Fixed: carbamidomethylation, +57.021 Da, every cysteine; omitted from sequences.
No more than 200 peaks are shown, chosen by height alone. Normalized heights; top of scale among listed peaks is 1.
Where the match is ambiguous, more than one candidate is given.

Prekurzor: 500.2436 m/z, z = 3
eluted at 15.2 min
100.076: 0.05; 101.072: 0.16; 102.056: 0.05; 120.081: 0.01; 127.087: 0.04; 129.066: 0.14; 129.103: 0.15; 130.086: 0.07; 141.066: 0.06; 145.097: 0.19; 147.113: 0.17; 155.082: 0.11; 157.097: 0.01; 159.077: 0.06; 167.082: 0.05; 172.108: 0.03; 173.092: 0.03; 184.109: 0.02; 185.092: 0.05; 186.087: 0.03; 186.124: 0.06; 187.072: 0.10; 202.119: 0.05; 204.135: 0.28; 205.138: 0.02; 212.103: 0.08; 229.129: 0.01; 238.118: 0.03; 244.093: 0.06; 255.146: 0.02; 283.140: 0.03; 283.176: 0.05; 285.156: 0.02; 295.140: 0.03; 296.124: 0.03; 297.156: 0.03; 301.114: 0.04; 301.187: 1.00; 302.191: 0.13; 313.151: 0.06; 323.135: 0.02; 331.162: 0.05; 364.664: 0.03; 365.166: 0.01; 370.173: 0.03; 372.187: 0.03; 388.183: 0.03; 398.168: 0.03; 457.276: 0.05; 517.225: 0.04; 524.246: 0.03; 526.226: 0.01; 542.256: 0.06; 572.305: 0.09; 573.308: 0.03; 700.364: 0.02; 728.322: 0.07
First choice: unassigned

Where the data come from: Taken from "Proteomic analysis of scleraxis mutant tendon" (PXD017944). This one is from Mus musculus. Conditions of this sample: material: plantaris tendon; genotype: wild type; treatment: mechanical overload; time: 7 days overload; extract: 4 M guanidine-HCl soluble fraction. Digest: trypsin. Run on Q Exactive.